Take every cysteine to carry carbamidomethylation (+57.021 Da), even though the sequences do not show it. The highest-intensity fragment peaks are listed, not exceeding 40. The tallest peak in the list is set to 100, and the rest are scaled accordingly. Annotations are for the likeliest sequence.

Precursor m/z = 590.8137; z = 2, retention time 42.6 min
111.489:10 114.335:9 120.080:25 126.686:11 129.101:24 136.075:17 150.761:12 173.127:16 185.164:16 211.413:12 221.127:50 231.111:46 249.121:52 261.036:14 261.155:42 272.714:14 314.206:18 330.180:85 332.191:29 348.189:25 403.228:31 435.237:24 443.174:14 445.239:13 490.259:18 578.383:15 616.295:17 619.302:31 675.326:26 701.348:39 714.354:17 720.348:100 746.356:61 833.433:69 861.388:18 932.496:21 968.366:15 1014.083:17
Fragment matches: [(261.155, "y2 +KN"), (332.191, "y3 +A"), (403.228, "y4 +A"), (490.259, "y5 +S"), (619.302, "y6 +E"), (720.348, "y7 +T"), (833.433, "y8 +L"), (932.496, "y9 +V"), (249.121, "b2 +FT"), (348.189, "b3 +V"), (231.111, "b2-H2O"), (330.180, "b3-H2O"), (221.127, "a2"), (314.206, "int(TVL)"), (120.080, "imm(F)")]
Best candidate: FTVLTESAAKN
Estimated probability: 99%
Chemical formula: C52H85N13O18
Taxon: Homo sapiens

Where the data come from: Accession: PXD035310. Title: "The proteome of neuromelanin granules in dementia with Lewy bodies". The sample is from Homo sapiens. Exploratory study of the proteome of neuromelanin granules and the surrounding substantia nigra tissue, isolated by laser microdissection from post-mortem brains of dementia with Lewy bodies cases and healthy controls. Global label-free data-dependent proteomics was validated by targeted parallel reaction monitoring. Digestion of the proteins employed trypsin. MS2 spectra: HCD, acquired on Orbitrap Fusion Lumos.